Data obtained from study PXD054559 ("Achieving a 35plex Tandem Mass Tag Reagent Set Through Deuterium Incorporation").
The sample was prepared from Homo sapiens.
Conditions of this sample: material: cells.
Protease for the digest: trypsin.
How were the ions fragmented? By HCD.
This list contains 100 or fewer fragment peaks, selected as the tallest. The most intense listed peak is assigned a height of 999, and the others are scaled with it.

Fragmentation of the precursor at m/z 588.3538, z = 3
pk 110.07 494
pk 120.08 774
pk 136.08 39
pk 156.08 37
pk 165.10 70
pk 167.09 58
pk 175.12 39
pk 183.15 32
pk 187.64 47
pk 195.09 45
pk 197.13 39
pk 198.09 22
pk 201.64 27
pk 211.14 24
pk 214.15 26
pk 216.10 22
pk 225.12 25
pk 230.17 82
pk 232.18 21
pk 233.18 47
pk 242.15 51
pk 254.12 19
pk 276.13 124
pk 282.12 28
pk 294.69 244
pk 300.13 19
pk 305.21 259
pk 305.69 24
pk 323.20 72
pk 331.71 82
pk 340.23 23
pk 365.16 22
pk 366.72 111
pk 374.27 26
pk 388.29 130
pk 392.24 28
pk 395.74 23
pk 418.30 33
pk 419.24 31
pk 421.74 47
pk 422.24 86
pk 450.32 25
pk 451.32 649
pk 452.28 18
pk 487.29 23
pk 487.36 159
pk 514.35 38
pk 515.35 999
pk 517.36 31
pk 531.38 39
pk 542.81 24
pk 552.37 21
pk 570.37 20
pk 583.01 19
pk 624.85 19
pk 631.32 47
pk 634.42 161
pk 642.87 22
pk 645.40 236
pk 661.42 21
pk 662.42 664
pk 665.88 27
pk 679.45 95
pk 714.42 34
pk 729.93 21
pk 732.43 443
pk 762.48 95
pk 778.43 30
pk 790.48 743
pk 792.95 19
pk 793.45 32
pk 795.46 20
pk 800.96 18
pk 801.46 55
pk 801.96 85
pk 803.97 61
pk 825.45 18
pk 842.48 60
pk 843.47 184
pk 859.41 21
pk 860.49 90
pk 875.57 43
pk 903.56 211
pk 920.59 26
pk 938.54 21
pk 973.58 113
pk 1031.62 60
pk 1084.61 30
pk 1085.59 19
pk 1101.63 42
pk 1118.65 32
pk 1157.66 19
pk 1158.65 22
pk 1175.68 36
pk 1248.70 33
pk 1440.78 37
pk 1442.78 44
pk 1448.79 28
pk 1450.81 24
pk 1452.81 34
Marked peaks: 515.35 = b2 | 120.08 = imm(F) | 790.48 = b4 | 662.42 = b3 | 451.32 = y1 | 110.07 = imm(H) | 732.43 = y4 | 305.21 = whole tag | 294.69 = y2^2 | 645.40 = y3 | 903.56 = b5 | 843.47 = y5-NH3 | 634.42 = a3 | 487.36 = a2 | 276.13 = int(FQ) | 973.58 = y6 | 366.72 = y4^2 | 762.48 = a4 | 860.49 = y5 | 422.24 = y5-NH3^2 | 323.20 = y3^2 | 842.48 = y5-H2O | 1031.62 = b6 | 167.09 = int(GH-CO) | 242.15 = int(QL) | 421.74 = y5-H2O^2 | 195.09 = int(GH) | 875.57 = a5 | 1101.63 = y7 | 1175.68 = b8 | 714.42 = y4-H2O | 1248.70 = y8 | 1118.65 = b7 | 1084.61 = y7-NH3 | 282.12 = int(SGH) | 374.27 = a1 | 214.15 = int(QL-CO) | 542.81 = y7-NH3^2 | 487.29 = y6^2 | 1158.65 = b8-NH3 | 198.09 = int(QS-H2O) | 216.10 = int(QS) | 570.37 = y2-H2O | 624.85 = y8^2 | 1157.66 = b8-H2O
Proposed peptide: [TMTpro]-PLFQLQSGHK[TMTpro], firm, 99%
Calculated mass: 1762.0387 Da | Backbone bonds with an ion: 8 of 9 | Protein match: Conserved oligomeric Golgi complex subunit 2 (COG2, Q14746) | Location: 614-623 | Organism: Homo sapiens | Measured neutral mass: 1762.040 Da